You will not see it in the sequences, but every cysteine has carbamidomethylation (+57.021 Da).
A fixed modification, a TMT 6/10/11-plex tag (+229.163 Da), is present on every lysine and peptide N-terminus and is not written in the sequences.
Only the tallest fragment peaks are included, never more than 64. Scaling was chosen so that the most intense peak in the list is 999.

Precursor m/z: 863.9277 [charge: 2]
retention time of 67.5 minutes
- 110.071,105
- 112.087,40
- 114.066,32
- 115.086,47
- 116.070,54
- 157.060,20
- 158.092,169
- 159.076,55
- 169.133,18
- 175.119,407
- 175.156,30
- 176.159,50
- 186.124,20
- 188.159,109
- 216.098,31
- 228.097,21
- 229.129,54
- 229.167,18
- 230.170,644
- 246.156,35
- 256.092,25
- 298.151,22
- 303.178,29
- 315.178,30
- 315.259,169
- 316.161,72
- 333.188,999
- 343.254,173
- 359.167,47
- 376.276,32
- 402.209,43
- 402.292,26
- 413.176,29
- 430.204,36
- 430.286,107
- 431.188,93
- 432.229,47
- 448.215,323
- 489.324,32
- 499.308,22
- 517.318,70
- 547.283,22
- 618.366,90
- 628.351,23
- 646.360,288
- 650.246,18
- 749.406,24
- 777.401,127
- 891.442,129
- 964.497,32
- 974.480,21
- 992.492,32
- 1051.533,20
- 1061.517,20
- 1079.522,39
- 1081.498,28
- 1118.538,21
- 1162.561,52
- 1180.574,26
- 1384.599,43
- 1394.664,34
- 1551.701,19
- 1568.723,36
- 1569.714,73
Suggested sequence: LSSEMNTSTVN[Deamidated]SAR
Posterior probability: 99%
Molecular formula: C66[13C]4H120N19[15N]O28S; Calculated monoisotopic mass: 1725.8406 Da; Bonds covered: 13 of 13; Observed mass: 1725.841 Da; Order not shown by the fragments: none
Fragment matches: y1 175.119, y2 246.156, y3 333.188, y4 448.215, y5 547.283, y10 1081.498, y13 1384.599, b1 343.254, b2 430.286, b3 517.318, b4 646.360, b5 777.401, b6 891.442, b7 992.492, b8 1079.522, b9 1180.574, b11 1394.664, y1-NH3 158.092, y2-NH3 229.129, y3-H2O 315.178, y3-NH3 316.161, y4-H2O 430.204, y4-NH3 431.188, b3-H2O 499.308, b4-H2O 628.351, b7-H2O 974.480, b8-H2O 1061.517, b9-H2O 1162.561, a1 315.259, a2 402.292, a3 489.324, a4 618.366, a5 749.406, a7 964.497, a8 1051.533, int SA 159.076, int NT 216.098, imm. R-NH3 112.087, whole tag 230.170

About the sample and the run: organism=Homo sapiens. The protein sample was treated with trypsin for digestion. The instrument was Q Exactive.